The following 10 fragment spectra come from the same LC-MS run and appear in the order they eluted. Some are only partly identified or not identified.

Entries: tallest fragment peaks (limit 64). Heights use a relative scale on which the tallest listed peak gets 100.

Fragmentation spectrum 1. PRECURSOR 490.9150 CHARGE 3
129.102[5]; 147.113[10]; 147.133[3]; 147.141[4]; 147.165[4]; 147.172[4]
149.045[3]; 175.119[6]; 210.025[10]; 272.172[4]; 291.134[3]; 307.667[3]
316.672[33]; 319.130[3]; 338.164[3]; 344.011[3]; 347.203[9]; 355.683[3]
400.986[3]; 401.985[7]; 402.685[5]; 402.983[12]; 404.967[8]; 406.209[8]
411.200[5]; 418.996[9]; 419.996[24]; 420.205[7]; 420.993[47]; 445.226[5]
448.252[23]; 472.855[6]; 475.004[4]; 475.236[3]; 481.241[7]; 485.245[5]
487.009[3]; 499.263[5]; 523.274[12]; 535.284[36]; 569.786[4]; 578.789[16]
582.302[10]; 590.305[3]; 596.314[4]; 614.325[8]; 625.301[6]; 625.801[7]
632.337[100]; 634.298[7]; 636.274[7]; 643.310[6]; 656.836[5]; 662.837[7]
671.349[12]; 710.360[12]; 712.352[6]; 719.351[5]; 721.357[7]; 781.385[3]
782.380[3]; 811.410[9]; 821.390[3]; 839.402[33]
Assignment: GKEE(-18.01)RQEPSTTAR
Probability: 90%
Marked peaks:
- 175.119: y1
- 307.667: y6-H2O++
- 316.672: y6++
- 347.203: y3
- 355.683: b6++
- 411.200: b7-H2O++
- 420.205: b7++
- 445.226: y8++
- 448.252: y4
- 523.274: y9++
- 535.284: y5
- 569.786: y10-H2O++
- 578.789: y10++
- 582.302: b5
- 614.325: y6-H2O
- 632.337: y6
- 643.310: y11++
- 710.360: b6
- 811.410: a7
- 821.390: b7-H2O
- 839.402: b7

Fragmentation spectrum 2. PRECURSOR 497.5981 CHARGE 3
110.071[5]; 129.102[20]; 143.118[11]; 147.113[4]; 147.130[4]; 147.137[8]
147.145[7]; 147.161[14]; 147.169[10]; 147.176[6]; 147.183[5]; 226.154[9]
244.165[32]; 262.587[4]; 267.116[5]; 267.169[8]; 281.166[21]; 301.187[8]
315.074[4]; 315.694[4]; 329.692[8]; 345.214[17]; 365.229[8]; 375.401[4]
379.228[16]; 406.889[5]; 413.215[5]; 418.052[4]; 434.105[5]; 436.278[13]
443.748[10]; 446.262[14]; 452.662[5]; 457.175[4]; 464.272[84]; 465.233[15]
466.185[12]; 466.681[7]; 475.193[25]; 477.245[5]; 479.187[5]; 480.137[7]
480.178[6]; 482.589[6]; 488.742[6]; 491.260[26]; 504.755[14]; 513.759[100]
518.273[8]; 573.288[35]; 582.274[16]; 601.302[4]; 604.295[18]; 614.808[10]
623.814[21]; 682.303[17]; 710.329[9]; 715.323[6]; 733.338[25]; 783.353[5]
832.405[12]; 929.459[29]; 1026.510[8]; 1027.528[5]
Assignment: (+42.01)-RKHPPVESGDTPK isolated at M+1
Probability: 50%
Next best: RK(+42.01)HPPVESGDTPK isolated at M+1 (50%)
Positional isomers that this scan does not fully resolve.
Marked peaks for the first candidate:
- 110.071: imm. H
- 129.102: y1-H2O
- 147.113: y1
- 226.154: y2-H2O
- 244.165: y2
- 281.166: b4++
- 329.692: b5++
- 345.214: y3
- 379.228: b6++
- 436.278: a3
- 443.748: b7++
- 446.262: b3-H2O
- 464.272: b3
- 465.233: y9++
- 491.260: precursor-H2O+++
- 504.755: y10-H2O++
- 513.759: y10++
- 573.288: b10++
- 604.295: y6
- 614.808: b11-H2O++
- 623.814: b11++
- 715.323: y7-H2O
- 733.338: y7
- 832.405: y8
- 929.459: y9
- 1026.510: y10

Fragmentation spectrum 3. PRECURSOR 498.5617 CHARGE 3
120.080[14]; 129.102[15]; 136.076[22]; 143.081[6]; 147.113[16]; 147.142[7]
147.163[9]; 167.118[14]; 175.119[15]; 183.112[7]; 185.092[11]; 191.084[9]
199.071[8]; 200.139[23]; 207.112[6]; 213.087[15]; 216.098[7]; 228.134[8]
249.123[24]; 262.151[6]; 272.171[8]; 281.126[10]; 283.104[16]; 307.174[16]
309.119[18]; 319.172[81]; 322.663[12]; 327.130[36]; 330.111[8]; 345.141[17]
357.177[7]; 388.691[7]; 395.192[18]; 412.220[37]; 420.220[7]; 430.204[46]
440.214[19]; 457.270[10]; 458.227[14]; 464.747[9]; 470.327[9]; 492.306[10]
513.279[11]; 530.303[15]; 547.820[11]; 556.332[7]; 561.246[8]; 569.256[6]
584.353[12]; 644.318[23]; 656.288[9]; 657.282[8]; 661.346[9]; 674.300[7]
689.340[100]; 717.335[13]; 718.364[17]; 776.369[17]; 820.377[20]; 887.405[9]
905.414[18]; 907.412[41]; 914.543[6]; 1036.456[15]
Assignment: ETNIESMKME(-18.01)GSR
Probability: 90%
Marked peaks:
- 175.119: y1
- 200.139: int NI-CO
- 213.087: b2-H2O
- 216.098: int TN
- 228.134: int NI
- 262.151: y2
- 281.126: y5++
- 319.172: y3
- 327.130: b3-H2O
- 345.141: b3
- 357.177: int NIE
- 430.204: y4
- 440.214: b4-H2O
- 458.227: b4
- 561.246: y5
- 569.256: b5-H2O
- 656.288: b6-H2O
- 674.300: b6
- 689.340: y6
- 820.377: y7
- 907.412: y8
- 1036.456: y9

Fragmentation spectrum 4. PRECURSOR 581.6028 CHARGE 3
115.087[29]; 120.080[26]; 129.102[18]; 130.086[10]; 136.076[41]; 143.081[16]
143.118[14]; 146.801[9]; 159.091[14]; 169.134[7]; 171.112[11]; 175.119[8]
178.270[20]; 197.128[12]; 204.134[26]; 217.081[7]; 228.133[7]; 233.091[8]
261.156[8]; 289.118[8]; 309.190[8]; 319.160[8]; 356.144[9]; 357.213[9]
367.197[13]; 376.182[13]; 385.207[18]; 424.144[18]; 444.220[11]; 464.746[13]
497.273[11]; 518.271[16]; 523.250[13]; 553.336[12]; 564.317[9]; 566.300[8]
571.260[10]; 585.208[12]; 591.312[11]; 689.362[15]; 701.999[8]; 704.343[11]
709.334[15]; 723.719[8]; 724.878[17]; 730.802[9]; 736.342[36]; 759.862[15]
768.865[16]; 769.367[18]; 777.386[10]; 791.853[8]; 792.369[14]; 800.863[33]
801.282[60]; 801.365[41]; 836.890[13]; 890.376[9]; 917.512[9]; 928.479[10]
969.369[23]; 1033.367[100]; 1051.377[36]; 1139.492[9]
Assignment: AAEGTRW(+15.99)VM(+15.99)WFGDGK
Probability: 65%
Next best: another sequence or form (35%)
Marked peaks:
- 115.087: a2
- 120.080: imm. F
- 129.102: y1-H2O
- 130.086: y1-NH3
- 143.081: b2
- 159.091: imm. W
- 204.134: y2
- 319.160: y3
- 376.182: y4
- 444.220: b8++
- 523.250: y5
- 704.343: y12-CH4SO++
- 709.334: y6
- 736.342: y12++
- 768.865: y13-CH4SO++
- 769.367: y13-CH4SO++ isotope
- 791.853: y13-H2O++
- 792.369: y7-CH4SO
- 800.863: y13++
- 801.365: y13++ isotope
- 1139.492: y9-H2O

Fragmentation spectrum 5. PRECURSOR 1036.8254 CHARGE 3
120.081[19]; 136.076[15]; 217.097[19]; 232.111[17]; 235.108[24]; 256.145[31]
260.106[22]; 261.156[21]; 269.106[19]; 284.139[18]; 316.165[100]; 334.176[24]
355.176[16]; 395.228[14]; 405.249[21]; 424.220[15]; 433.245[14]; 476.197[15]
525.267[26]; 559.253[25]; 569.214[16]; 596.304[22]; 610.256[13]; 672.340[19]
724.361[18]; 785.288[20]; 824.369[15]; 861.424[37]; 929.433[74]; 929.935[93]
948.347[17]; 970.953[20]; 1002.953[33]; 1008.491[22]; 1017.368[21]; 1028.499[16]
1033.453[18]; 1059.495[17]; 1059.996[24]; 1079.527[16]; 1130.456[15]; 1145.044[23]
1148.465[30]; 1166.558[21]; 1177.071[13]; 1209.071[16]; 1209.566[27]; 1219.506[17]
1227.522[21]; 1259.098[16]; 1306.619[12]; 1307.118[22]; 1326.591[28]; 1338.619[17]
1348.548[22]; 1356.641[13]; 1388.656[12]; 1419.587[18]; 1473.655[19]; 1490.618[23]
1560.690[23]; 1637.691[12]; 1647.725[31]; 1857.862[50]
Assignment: FSVVC(+57.02)VEK(+42.01)LM(+15.99)PLSSFC(+57.02)SAFHQATYNK
Probability: 90%
Marked peaks:
- 120.081: imm. F
- 136.076: imm. Y
- 217.097: b2-H2O
- 232.111: int VC(+57.02)-CO
- 235.108: b2
- 260.106: int VC(+57.02)
- 261.156: y2
- 316.165: b3-H2O
- 334.176: b3
- 405.249: a4
- 424.220: y3
- 433.245: b4
- 525.267: y4
- 559.253: int C(+57.02)VEK(+42.01)
- 596.304: y5
- 724.361: y6
- 824.369: y14++
- 861.424: y7
- 929.433: y16++
- 929.935: y16++ isotope
- 970.953: y17-CH4SO++
- 1002.953: y17++
- 1008.491: y8
- 1059.495: y18++
- 1059.996: y18++ isotope
- 1079.527: y9
- 1166.558: y10
- 1177.071: y20-CH4SO++
- 1209.071: y20++
- 1209.566: y20++ isotope
- 1306.619: y22-CH4SO++
- 1307.118: y22-CH4SO++ isotope
- 1326.591: y11
- 1338.619: y22++
- 1473.655: y12
- 1560.690: y13
- 1647.725: y14
- 1857.862: y16

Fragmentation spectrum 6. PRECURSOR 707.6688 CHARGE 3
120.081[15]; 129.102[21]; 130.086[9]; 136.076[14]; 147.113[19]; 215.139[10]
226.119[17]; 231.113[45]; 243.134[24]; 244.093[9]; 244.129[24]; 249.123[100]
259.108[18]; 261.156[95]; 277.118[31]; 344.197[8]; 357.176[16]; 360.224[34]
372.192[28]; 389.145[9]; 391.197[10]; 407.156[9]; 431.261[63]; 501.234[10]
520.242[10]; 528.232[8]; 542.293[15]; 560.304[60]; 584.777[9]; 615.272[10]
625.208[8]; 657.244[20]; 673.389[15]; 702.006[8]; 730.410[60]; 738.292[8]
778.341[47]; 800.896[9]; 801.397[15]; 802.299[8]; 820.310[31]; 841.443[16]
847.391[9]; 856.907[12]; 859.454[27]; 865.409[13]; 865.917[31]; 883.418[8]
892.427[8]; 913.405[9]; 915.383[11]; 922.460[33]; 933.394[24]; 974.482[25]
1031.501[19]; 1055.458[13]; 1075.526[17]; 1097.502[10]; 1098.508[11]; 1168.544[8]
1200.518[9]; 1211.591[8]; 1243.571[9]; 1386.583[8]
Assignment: EFLENYLLTDEGLEAVNK, carrying an aluminium ion in place of three protons (+23.958 Da) at an undetermined site
Probability: 90%
Marked peaks:
- 120.081: imm. F
- 129.102: y1-H2O
- 130.086: y1-NH3
- 136.076: imm. Y
- 147.113: y1
- 215.139: int LT
- 243.134: int LE
- 244.129: y2-NH3
- 249.123: a2
- 259.108: b2-H2O
- 261.156: y2
- 277.118: b2
- 360.224: y3
- 372.192: b3-H2O
- 391.197: int NYL
- 431.261: y4
- 542.293: y5-H2O
- 560.304: y5
- 657.244: b5
- 673.389: y6
- 730.410: y7
- 802.299: b6-H2O
- 820.310: b6
- 841.443: y8-H2O
- 859.454: y8
- 915.383: b7-H2O
- 933.394: b7
- 974.482: y9
- 1075.526: y10

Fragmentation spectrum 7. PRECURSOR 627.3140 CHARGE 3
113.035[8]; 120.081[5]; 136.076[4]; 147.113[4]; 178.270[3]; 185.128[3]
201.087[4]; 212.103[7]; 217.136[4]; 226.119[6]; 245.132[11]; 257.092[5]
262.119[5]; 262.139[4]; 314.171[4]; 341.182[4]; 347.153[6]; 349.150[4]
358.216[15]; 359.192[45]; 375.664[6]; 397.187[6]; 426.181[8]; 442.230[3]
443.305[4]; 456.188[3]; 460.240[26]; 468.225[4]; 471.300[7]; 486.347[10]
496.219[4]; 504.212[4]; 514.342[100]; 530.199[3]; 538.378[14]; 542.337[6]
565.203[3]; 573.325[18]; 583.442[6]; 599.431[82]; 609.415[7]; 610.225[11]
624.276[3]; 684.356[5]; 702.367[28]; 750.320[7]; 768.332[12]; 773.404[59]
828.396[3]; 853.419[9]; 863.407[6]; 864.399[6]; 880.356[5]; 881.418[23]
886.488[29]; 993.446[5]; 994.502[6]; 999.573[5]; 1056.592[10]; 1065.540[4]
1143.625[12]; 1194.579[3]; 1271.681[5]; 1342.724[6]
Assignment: FGGYAQSGLLAEITPDK(+42.01)A
Probability: 80%
Next best: another sequence or form (20%)
Marked peaks:
- 120.081: imm. F
- 136.076: imm. Y
- 262.119: b3
- 468.225: a5
- 496.219: b5
- 624.276: b6
- 684.356: y13-NH3++
- 750.320: b8-H2O
- 768.332: b8
- 853.419: a9
- 863.407: b9-H2O
- 864.399: b9-NH3
- 881.418: b9
- 994.502: b10
- 1065.540: b11
- 1194.579: b12

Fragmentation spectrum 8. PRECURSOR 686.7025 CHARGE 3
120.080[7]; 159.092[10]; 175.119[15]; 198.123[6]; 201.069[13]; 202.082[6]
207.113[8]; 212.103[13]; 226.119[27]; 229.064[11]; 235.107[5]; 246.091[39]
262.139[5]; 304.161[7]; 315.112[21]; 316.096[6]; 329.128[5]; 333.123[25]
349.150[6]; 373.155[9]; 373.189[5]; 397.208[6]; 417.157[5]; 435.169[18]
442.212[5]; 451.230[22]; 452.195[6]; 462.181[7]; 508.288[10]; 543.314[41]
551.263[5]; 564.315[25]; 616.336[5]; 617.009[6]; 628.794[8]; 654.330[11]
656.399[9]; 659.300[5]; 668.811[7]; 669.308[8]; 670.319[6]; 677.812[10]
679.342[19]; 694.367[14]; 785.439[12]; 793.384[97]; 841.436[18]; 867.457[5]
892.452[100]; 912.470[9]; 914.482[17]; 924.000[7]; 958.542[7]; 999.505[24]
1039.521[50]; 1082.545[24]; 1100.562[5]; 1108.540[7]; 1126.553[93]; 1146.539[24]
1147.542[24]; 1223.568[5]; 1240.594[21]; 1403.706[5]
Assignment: D(-18.01)LLPNPPKTWEEIPALDK
Probability: 20%
Next best: DLLPNPPKT(-18.01)WEEIPALDK (15%); another sequence or form (65%)
Positional isomers that this scan does not fully resolve.
Marked peaks for the first candidate:
- 159.092: imm. W
- 262.139: y2
- 543.314: y5
- 656.399: y6
- 785.439: y7
- 914.482: y8
- 958.542: b9
- 1082.545: y9-H2O
- 1100.562: y9

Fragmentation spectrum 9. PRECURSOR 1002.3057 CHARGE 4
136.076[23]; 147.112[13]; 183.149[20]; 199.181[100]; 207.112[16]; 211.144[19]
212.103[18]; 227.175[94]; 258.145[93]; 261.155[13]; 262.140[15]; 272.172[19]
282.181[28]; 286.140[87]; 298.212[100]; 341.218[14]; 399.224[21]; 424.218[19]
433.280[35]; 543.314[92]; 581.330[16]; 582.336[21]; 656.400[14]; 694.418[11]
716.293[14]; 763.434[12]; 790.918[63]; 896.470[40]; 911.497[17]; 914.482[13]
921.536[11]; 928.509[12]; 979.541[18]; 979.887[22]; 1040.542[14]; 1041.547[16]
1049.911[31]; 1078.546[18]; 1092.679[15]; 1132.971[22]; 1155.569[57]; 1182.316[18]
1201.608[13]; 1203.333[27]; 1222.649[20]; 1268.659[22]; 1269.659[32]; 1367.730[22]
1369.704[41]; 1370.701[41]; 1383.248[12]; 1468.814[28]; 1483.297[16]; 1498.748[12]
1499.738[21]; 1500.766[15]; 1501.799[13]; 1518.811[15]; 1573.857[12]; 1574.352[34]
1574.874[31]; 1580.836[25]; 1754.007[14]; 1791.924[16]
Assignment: LIAYPIAVEALSLIYNKDLLPNPPK(+58.01)TWEEIPALDK
Probability: 20%
Next best: LIAYPIAVEALSLIYNK(+58.01)DLLPNPPKTWEEIPALDK (15%); another sequence or form (65%)
Positional isomers that this scan does not fully resolve.
Marked peaks for the first candidate:
- 136.076: imm. Y
- 147.112: y1
- 199.181: a2
- 227.175: b2
- 262.140: y2
- 282.181: int PIA
- 298.212: b3
- 543.314: y5
- 581.330: int PIAVEA
- 656.400: y6
- 896.470: y8-H2O
- 914.482: y8
- 1201.608: y10
- 1369.704: y11-H2O
- 1370.701: y11-H2O isotope
- 1383.248: y23++
- 1483.297: y25++
- 1518.811: y26++

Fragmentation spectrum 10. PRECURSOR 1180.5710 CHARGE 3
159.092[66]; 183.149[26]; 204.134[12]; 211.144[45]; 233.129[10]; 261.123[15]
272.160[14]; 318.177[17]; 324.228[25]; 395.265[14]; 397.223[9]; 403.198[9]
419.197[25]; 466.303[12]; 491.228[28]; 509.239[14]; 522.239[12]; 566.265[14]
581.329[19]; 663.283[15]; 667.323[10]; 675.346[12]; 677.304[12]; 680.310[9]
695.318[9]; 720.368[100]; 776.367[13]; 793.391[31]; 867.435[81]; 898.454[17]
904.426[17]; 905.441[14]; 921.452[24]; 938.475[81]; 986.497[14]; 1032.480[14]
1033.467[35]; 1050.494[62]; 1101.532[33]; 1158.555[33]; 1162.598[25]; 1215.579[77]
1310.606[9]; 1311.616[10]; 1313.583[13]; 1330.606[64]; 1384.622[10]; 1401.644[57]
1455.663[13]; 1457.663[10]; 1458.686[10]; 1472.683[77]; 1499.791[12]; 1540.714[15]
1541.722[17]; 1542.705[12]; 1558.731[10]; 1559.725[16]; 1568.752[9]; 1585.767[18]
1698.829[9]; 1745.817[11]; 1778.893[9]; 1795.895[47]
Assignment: none found

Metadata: Sample: Homo sapiens. Sample conditions: material: recombinant DNMT3A1 (1-427) in complex with H3Kc36me2 nucleosomes; treatment: EDC/sulfo-NHS cross-linking; extract: gel bands above DNMT3A1 1-427, tryptic digest. The digest was prepared with trypsin. MS/MS acquired on Orbitrap Fusion Lumos.